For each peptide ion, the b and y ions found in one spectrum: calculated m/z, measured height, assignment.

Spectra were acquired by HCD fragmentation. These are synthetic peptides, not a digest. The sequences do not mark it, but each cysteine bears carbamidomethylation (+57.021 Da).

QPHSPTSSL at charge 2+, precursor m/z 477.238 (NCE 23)
mz=110.0706 ab=0.11 assignment=imm. H
mz=132.1019 ab=1.00 assignment=y1
mz=219.1339 ab=0.84 assignment=y2
mz=306.1660 ab=0.22 assignment=y3
mz=504.2664 ab=0.12 assignment=y5
mz=648.3100 ab=0.18 assignment=b6
mz=735.3420 ab=0.40 assignment=b7
mz=822.3741 ab=0.70 assignment=b8

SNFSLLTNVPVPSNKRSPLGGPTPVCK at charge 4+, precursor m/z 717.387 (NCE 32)
mz=147.1128 ab=0.02 assignment=y1
mz=202.0822 ab=0.36 assignment=b2
mz=307.1435 ab=0.09 assignment=y2
mz=349.1506 ab=0.08 assignment=b3
mz=436.1827 ab=0.03 assignment=b4
mz=503.2646 ab=0.10 assignment=y4
mz=549.2667 ab=0.02 assignment=b5
mz=565.6384 ab=0.13 assignment=y16^3+
mz=631.0121 ab=0.07 assignment=y18^3+
mz=662.3508 ab=0.02 assignment=b6
mz=664.0349 ab=0.03 assignment=y19^3+
mz=701.3651 ab=0.01 assignment=y6
mz=735.7318 ab=0.05 assignment=y21^3+
mz=755.9116 ab=0.01 assignment=y14^2+
mz=758.3865 ab=0.02 assignment=y7
mz=773.4265 ab=0.03 assignment=y22^3+
mz=799.4276 ab=0.02 assignment=y15^2+
mz=799.9305 ab=0.02 assignment=b15^2+
mz=811.1212 ab=0.01 assignment=y23^3+
mz=815.4080 ab=0.03 assignment=y8
mz=840.1318 ab=0.02 assignment=y24^3+
mz=847.9540 ab=0.59 assignment=y16^2+
mz=897.4882 ab=0.05 assignment=y17^2+
mz=946.0145 ab=1.00 assignment=y18^2+
mz=976.5098 ab=0.01 assignment=b9
mz=995.5488 ab=0.07 assignment=y19^2+
mz=1025.5448 ab=0.01 assignment=y10
mz=1052.5702 ab=0.07 assignment=y20^2+
mz=1103.0941 ab=0.07 assignment=y21^2+
mz=1159.6361 ab=0.02 assignment=y22^2+
mz=1694.9006 ab=0.02 assignment=y16

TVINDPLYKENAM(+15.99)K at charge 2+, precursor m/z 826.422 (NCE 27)
mz=147.1128 ab=0.10 assignment=y1
mz=201.1234 ab=1.00 assignment=b2
mz=294.1482 ab=0.13 assignment=y2
mz=314.2074 ab=0.28 assignment=b3
mz=365.1853 ab=0.05 assignment=y3
mz=428.2504 ab=0.08 assignment=b4
mz=479.2282 ab=0.13 assignment=y4
mz=543.2773 ab=0.44 assignment=b5
mz=555.2866 ab=0.33 assignment=y9^2+
mz=608.2708 ab=0.13 assignment=y5
mz=612.8001 ab=0.10 assignment=y10^2+
mz=669.8215 ab=0.31 assignment=y11^2+
mz=726.3636 ab=0.90 assignment=y12^2+
mz=736.3658 ab=0.21 assignment=y6
mz=753.4141 ab=0.05 assignment=b7
mz=775.8978 ab=0.05 assignment=y13^2+
mz=899.4291 ab=0.18 assignment=y7
mz=916.4775 ab=0.08 assignment=b8
mz=1012.5132 ab=0.05 assignment=y8
mz=1109.5659 ab=0.90 assignment=y9
mz=1173.6150 ab=0.05 assignment=b10
mz=1224.5929 ab=0.21 assignment=y10
mz=1287.6580 ab=0.03 assignment=b11
mz=1338.6359 ab=0.28 assignment=y11
mz=1358.6951 ab=0.03 assignment=b12
mz=1451.7198 ab=0.08 assignment=y12

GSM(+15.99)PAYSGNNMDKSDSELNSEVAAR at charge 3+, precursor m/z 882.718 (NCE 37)
mz=145.0608 ab=0.09 assignment=b2
mz=175.1190 ab=0.58 assignment=y1
mz=246.1561 ab=0.23 assignment=y2
mz=292.0962 ab=0.30 assignment=b3
mz=317.1932 ab=0.44 assignment=y3
mz=389.1489 ab=0.07 assignment=b4
mz=416.2616 ab=0.60 assignment=y4
mz=460.1860 ab=0.09 assignment=b5
mz=545.3042 ab=0.19 assignment=y5
mz=632.3362 ab=0.56 assignment=y6
mz=703.3495 ab=0.14 assignment=y13^2+
mz=746.3792 ab=0.79 assignment=y7
mz=760.8630 ab=0.05 assignment=y14^2+
mz=826.3832 ab=0.02 assignment=y15^2+
mz=859.4632 ab=0.67 assignment=y8
mz=940.4261 ab=0.05 assignment=y17^2+
mz=968.9369 ab=0.14 assignment=y18^2+
mz=988.5058 ab=0.30 assignment=y9
mz=1012.4529 ab=0.28 assignment=y19^2+
mz=1075.5378 ab=0.84 assignment=y10
mz=1093.9846 ab=0.21 assignment=y20^2+
mz=1129.5032 ab=0.12 assignment=y21^2+
mz=1178.0295 ab=0.28 assignment=y22^2+
mz=1190.5648 ab=0.51 assignment=y11
mz=1277.5968 ab=1.00 assignment=y12
mz=1405.6918 ab=0.40 assignment=y13
mz=1520.7188 ab=0.33 assignment=y14
mz=1651.7592 ab=0.12 assignment=y15

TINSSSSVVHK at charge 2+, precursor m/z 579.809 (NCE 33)
mz=147.1128 ab=0.10 assignment=y1
mz=215.1390 ab=0.29 assignment=b2
mz=284.1717 ab=0.24 assignment=y2
mz=285.1739 ab=0.02 assignment=y5^2+
mz=329.1819 ab=0.06 assignment=b3
mz=383.2401 ab=0.12 assignment=y3
mz=415.7220 ab=0.03 assignment=y8^2+
mz=416.2140 ab=0.02 assignment=b4
mz=472.7434 ab=0.10 assignment=y9^2+
mz=482.3085 ab=0.02 assignment=y4
mz=529.2855 ab=0.02 assignment=y10^2+
mz=569.3406 ab=0.04 assignment=y5
mz=656.3726 ab=0.16 assignment=y6
mz=743.4046 ab=0.22 assignment=y7
mz=830.4366 ab=0.28 assignment=y8
mz=944.4796 ab=1.00 assignment=y9
mz=1012.5058 ab=0.03 assignment=b10

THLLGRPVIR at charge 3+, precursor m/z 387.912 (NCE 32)
mz=175.1190 ab=0.37 assignment=y1
mz=239.1139 ab=0.28 assignment=b2
mz=242.6657 ab=0.03 assignment=y4^2+
mz=288.2030 ab=0.08 assignment=y2
mz=349.2270 ab=0.08 assignment=y6^2+
mz=352.1979 ab=0.05 assignment=b3
mz=405.7690 ab=0.40 assignment=y7^2+
mz=462.3111 ab=1.00 assignment=y8^2+
mz=484.3242 ab=0.21 assignment=y4
mz=530.8405 ab=0.07 assignment=y9^2+

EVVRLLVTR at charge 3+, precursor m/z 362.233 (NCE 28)
mz=175.1190 ab=0.19 assignment=y1
mz=188.1212 ab=0.02 assignment=y3^2+
mz=276.1666 ab=0.27 assignment=y2
mz=375.2350 ab=1.00 assignment=y3
mz=379.2558 ab=0.43 assignment=y6^2+
mz=428.7900 ab=0.65 assignment=y7^2+
mz=478.3242 ab=0.09 assignment=y8^2+
mz=488.3191 ab=0.17 assignment=y4
mz=597.3719 ab=0.02 assignment=b5
mz=601.4032 ab=0.06 assignment=y5